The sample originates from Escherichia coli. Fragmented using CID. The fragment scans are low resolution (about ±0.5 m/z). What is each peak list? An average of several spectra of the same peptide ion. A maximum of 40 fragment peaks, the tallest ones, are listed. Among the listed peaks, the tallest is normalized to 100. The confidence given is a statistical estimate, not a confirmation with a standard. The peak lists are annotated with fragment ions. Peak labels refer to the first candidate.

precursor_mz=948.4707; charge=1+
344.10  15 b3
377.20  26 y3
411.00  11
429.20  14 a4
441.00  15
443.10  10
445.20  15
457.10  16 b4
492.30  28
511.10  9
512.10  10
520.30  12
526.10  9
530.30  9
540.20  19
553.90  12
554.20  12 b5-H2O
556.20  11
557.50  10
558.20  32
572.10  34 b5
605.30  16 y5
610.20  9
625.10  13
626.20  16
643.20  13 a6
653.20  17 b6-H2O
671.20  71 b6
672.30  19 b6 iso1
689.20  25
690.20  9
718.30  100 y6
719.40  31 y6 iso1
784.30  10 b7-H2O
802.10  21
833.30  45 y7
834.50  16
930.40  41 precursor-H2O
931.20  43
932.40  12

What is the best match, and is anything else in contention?
DDIIDVMK
Match confidence: 99%